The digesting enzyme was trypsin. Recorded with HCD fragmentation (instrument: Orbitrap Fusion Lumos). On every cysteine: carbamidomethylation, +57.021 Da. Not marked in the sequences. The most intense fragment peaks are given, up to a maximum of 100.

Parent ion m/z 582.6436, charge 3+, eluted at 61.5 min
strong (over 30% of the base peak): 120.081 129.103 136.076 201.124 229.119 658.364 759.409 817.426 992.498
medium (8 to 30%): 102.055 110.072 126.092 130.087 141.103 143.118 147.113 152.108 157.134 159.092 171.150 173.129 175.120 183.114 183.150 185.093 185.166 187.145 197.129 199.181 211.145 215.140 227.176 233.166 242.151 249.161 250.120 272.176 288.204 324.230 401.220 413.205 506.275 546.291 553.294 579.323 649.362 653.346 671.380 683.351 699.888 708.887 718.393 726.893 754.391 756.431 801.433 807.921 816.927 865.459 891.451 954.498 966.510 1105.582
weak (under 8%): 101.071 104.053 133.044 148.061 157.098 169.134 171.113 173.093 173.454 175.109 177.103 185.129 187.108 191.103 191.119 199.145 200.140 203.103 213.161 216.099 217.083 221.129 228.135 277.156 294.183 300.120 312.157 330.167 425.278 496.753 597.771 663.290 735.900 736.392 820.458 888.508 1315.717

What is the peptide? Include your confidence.
1. IDTTPLITHTFPFSR	99%

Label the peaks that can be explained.
658.364 = y11²⁺; 120.081 = imm. F; 229.119 = b2; 201.124 = a2; 759.409 = y13²⁺; 817.426 = y14²⁺ iso1; 992.498 = y8; 816.927 = y14²⁺; 891.451 = y7; 506.275 = y4; 199.181 = int LI-CO; 754.391 = y6; 175.120 = y1; 708.887 = y12²⁺; 211.145 = int PL; 215.140 = int IT; 649.362 = y11-H2O²⁺; 807.921 = y14-H2O²⁺; 653.346 = y5; 183.150 = int PL-CO; 110.072 = imm. H; 553.294 = y9²⁺; 187.145 = int IT-CO; 1105.582 = y9; 185.093 = int TT-H2O; 413.205 = b4-H2O; 699.888 = y12-H2O²⁺; 197.129 = int IT-H2O; 324.230 = int PLI; 227.176 = int LI; 203.103 = int TT; 1315.717 = y11; 312.157 = b3-H2O; 496.753 = y8²⁺; 175.109 = int TT-CO; 425.278 = int TPLI; 330.167 = b3; 217.083 = int DT

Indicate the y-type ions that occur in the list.
y1, y4, y5, y6, y7, y8, y9, y11, y12, y13 and y14.

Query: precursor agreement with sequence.
Error -3.3 ppm vs. calculated m/z 582.6455.

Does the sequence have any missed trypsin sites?
No missed sites.